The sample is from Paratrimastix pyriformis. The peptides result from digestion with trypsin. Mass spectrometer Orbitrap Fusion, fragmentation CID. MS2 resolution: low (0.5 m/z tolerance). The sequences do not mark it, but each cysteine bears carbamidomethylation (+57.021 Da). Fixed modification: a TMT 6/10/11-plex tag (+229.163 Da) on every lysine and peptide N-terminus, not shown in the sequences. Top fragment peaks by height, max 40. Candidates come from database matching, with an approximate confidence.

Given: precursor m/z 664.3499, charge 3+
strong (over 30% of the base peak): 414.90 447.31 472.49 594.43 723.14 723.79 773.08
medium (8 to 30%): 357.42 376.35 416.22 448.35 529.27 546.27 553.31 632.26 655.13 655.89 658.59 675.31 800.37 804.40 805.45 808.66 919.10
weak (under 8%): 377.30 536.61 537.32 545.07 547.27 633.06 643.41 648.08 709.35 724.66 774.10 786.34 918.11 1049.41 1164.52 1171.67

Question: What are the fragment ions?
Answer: 357.42 b4^2, 376.35 y1, 377.30 y1 M+1, 414.90 b5^2, 447.31 y2, 448.35 y2 M+1, 472.49 b6^2, 529.27 y3-NH3, 536.61 b7^2, 546.27 y3, 547.27 y3 M+1, 594.43 b8^2, 675.31 y4, 723.79 b10^2, 773.08 b11^2, 786.34 y5-H2O, 800.37 a5, 804.40 y5, 805.45 y5 M+1, 808.66 b12^2

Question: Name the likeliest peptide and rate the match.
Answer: RVLDDDEDEEVAK
Conf.: 99%

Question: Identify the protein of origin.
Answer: Uncharacterized protein (PAPYR_8037, A0ABQ8UFK5), residues 206 to 218.

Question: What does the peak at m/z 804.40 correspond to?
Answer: The peak at m/z 804.40 comes from y5, that is, the last 5 residues (EEVAK), charge 1+.

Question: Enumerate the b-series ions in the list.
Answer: b4, b5, b6, b7, b8, b10, b11 and b12.